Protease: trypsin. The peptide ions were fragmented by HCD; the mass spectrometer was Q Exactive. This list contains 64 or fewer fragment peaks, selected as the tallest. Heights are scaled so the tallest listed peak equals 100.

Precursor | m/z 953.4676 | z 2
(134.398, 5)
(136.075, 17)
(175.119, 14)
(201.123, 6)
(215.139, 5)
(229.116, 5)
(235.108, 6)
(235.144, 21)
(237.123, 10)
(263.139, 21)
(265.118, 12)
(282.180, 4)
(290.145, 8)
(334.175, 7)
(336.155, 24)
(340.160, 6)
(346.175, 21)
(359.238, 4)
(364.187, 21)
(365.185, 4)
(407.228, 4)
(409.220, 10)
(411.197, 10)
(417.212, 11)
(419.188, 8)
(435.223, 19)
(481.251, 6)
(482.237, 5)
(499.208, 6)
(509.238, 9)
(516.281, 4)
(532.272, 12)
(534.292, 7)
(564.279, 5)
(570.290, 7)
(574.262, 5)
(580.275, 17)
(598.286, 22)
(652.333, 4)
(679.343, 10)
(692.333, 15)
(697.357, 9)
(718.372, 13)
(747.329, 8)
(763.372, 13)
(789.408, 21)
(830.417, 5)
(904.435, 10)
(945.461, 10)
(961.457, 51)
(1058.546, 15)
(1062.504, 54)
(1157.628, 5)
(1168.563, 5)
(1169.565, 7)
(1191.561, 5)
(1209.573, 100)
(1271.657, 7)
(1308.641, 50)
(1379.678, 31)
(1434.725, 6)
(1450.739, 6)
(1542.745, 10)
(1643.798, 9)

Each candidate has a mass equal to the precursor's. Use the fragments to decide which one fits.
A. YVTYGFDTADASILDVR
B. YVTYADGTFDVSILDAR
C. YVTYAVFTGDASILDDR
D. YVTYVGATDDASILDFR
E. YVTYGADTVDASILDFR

C
Matches (b and y ions) = 6 for A, 8 for B, 17 for C, 6 for D and 6 for E.

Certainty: very strong, 99%
Identified fragments: 175.119 [y1] | 290.145 [y2] | 718.372 [y6] | 789.408 [y7] | 904.435 [y8] | 961.457 [y9] | 1062.504 [y10] | 1209.573 [y11] | 1308.641 [y12] | 1379.678 [y13] | 1542.745 [y14] | 1643.798 [y15] | 263.139 [b2] | 364.187 [b3] | 598.286 [b5] | 697.357 [b6] | 945.461 [b8] | 1191.561 [y11-H2O] | 346.175 [b3-H2O] | 509.238 [b4-H2O] | 580.275 [b5-H2O] | 679.343 [b6-H2O] | 235.144 [a2] | 570.290 [a5] | 201.123 [VT internal] | 229.116 [LD internal] | 235.108 [YA internal] | 237.123 [TY-CO internal] | 265.118 [TY internal] | 334.175 [YAV internal] | 336.155 [TYA internal] | 435.223 [VTYA internal] | 136.075 [immonium Y]